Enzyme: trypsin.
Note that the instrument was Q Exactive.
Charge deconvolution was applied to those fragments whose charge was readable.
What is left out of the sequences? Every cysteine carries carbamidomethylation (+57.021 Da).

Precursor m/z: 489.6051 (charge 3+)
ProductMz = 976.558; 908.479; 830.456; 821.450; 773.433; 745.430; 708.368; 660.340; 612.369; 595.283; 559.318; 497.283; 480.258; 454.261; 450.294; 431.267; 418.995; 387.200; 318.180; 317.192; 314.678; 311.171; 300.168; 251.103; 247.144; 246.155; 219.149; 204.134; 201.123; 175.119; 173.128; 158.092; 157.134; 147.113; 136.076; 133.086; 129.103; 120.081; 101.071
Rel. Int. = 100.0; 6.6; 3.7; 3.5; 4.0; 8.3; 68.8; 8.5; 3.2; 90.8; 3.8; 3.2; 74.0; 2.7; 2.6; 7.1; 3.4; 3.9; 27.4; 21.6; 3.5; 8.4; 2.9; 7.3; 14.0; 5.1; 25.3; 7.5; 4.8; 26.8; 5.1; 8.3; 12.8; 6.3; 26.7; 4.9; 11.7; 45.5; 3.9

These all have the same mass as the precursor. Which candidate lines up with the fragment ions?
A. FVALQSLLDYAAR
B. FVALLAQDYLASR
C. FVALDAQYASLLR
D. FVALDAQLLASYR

A: FVALQSLLDYAAR.

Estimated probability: 99%
Assignments:
595.283,y5
480.258,y4
708.368,y6
120.081,imm F
318.180,b3
175.119,y1
136.076,imm Y
219.149,a2
317.192,y3
247.144,b2
158.092,y1-NH3
431.267,b4
908.479,y8
246.155,y2
173.128,int(SL-CO)
201.123,int(SL)
101.071,imm Q
559.318,b5
821.450,y7
300.168,b3-H2O